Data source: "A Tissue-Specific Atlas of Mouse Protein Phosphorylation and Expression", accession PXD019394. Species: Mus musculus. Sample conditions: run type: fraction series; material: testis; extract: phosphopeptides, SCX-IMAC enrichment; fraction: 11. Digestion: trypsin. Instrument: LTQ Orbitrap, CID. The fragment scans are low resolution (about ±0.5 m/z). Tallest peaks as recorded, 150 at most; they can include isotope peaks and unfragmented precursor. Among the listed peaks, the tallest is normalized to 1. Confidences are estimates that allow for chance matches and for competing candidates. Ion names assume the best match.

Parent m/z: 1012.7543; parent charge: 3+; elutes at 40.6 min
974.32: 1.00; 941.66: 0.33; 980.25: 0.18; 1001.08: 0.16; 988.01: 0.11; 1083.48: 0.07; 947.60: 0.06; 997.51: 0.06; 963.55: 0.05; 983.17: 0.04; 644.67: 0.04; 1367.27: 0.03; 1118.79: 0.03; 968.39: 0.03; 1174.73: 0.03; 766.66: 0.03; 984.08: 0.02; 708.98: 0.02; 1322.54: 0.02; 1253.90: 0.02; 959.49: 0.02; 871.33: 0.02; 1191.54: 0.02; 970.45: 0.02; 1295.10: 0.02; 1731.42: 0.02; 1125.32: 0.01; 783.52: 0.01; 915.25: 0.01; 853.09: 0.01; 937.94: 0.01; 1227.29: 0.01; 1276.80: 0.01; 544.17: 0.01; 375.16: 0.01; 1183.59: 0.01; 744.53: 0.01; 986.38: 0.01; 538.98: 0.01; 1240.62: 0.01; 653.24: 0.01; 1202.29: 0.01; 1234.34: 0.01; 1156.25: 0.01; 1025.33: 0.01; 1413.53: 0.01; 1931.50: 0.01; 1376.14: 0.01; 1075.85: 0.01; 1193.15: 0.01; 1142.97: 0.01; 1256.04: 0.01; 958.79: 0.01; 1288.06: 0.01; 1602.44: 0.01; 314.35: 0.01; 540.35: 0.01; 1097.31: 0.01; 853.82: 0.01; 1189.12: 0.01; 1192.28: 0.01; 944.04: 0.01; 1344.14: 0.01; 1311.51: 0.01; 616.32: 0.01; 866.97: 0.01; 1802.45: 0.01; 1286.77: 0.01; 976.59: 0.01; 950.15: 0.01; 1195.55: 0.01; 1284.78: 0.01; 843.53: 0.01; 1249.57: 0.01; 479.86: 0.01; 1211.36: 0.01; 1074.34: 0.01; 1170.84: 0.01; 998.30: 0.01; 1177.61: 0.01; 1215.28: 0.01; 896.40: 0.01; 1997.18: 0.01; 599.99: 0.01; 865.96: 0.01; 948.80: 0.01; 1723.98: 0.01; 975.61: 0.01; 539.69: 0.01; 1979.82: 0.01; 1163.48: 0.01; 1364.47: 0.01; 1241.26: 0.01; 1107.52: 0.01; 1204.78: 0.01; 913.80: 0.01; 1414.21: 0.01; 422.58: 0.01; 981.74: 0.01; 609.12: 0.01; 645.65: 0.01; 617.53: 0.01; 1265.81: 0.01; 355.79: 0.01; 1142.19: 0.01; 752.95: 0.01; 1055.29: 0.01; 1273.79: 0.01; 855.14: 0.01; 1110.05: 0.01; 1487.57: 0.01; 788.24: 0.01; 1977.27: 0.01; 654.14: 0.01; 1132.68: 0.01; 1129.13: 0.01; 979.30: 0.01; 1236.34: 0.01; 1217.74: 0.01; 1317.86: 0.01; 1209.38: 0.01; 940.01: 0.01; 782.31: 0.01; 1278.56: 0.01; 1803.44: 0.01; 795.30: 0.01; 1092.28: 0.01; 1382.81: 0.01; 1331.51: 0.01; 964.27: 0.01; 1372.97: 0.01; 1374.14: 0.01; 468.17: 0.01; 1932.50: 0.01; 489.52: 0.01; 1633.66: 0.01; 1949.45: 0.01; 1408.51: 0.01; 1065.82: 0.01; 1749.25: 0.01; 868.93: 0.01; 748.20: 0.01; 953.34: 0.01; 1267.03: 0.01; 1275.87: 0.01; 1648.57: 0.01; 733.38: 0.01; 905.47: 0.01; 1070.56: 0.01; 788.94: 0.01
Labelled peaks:
- y11++, 644.67
- y13++ +DE, 766.66
- y16++ +S(+79.97)S(+79.97)Q, 997.51
- y18++ +GD, 1083.48
- y19++ +A, 1118.79
- y8-NH3, 941.66
- y16-H2O++, 988.01
- y20-H2O++, 1174.73
- y24-H2O++, 1367.27
- precursor-H3PO4+++, 980.25
What it could be:
* EREAANEAGDS(+79.97)S(+79.97)QDEAEEDVKQITVR | secure, 98%
Mods: phosphorylation on S11 and phosphorylation on S12 | Intensity explained: 27% | From protein: DNA-directed RNA polymerase III subunit RPC5 (Polr3e, Q9CZT4) | Protein's organism: Mus musculus | Observed mass: 3035.241 Da | Residues whose order the peaks leave open: E1-E7, G9-D10, S11-Q13, D14-E15, A16-R26